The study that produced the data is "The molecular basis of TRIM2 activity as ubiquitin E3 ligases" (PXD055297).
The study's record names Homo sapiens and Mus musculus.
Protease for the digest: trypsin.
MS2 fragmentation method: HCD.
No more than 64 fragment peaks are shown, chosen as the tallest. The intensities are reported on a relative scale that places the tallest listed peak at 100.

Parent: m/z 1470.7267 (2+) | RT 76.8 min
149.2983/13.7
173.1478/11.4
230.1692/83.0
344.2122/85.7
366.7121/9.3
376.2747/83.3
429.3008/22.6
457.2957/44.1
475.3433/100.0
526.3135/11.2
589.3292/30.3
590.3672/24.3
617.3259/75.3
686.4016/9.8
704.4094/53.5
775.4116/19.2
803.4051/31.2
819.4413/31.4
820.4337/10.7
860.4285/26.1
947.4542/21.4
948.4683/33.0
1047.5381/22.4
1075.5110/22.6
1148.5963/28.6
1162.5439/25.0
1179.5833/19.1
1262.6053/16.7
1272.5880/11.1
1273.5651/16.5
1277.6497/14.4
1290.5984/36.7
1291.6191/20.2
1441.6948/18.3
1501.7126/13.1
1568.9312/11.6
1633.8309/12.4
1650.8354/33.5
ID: (tmt)-NLC(cam)WGSQSQPLYETVEDNDVK(tmt)
Reliability: 99%
PTMs: a TMT 6/10/11-plex tag on the N-terminus, carbamidomethylation on C3 and a TMT 6/10/11-plex tag on K21
Molecular formula: C122[13C]8H200N30[15N]2O43S
Matched intensity: 88%
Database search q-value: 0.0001
Source protein: Large ribosomal subunit protein mL65 (Mrps30, Q9D0G0)
Position in protein: 385-405
Species: Mus musculus
Precursor neutral mass: 2939.439 Da
Ions assigned:
y1+: 376.2747
y2+: 475.3433
y3+: 590.3672
y4+: 704.4094
y5+: 819.4413
y6+: 948.4683
y7+: 1047.5381
y8+: 1148.5963
y9+: 1277.6497
y12+: 1650.8354
b1+: 344.2122
b2+: 457.2957
b3+: 617.3259
b4+: 803.4051
b5+: 860.4285
b6+: 947.4542
b7+: 1075.5110
b8+: 1162.5439
b9+: 1290.5984
y4-H2O+: 686.4016
y12-NH3+: 1633.8309
b9-H2O+: 1272.5880
b9-NH3+: 1273.5651
a2+: 429.3008
a3+: 589.3292
a4+: 775.4116
a9+: 1262.6053
cleaved tag: 230.1692